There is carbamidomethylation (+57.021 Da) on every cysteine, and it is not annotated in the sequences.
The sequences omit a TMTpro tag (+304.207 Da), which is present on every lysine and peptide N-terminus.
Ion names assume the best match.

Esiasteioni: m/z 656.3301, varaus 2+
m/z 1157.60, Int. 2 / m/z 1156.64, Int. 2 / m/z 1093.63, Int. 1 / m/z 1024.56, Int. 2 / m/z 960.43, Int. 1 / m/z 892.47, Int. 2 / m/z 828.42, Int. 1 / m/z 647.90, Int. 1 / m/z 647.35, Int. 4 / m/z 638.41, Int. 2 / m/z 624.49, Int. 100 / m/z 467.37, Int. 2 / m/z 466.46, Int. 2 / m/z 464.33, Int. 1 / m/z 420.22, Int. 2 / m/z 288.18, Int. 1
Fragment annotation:
420.22  b1
647.35  parent-H2O²⁺
Possible identities:
- DIAM(ox)EQER (0.60)

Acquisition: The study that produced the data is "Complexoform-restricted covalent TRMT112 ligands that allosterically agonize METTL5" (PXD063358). This one is from Homo sapiens. Sample conditions: strain: Ramos; material: cells; extract: streptavidin enrichment of probe-labelled proteins (protein-directed ABPP); method: TMT multiplex, MS3, Orbitrap; multiplexed conditions: DMSO or competitors FWG-1A, FWG-1B, FWG-2A, FWG-2B (50 µM, 3 h) followed by alkyne probes FWG-3A, FWG-3B, FWG-4A, FWG-4B (10 µM, 1 h); fraction: 02. The sample was digested using trypsin. Peptide fragmentation: CID. Expect fragment mass errors of up to 0.5 m/z.